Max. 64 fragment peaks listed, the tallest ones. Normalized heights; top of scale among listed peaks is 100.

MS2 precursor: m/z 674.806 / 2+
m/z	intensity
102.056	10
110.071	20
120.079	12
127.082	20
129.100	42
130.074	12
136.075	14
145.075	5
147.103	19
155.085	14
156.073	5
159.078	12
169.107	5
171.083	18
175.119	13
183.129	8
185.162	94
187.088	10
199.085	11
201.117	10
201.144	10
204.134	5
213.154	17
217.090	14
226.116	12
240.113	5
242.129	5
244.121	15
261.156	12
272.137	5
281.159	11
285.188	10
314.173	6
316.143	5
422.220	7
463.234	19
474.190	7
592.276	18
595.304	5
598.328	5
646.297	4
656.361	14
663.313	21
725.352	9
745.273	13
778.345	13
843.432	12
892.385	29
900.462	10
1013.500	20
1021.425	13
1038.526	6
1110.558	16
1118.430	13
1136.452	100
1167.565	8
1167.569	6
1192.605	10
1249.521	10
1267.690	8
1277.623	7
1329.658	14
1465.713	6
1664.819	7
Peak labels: y2 +NK (261.156) | y4 +AM (463.234) | y5 +E (592.276) | y6 +A (663.313) | y7 +D (778.345) | y10 +NED (1136.452) | y11 +I (1249.521) | y10-H2O (1118.430) | a2 (185.162) | imm E (102.056)
Call: VINEDDAEAMNK
Reliability: 0.99
Modified residues: none
Monoisotopic mass: 1347.5976 Da
Intensity explained: 34%
Bond coverage: 7 of 11
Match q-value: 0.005
Precursor neutral mass: 1347.597 Da
Order taken from the database: N3-D5, A9-M10, N11-K12

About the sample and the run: Protease: trypsin.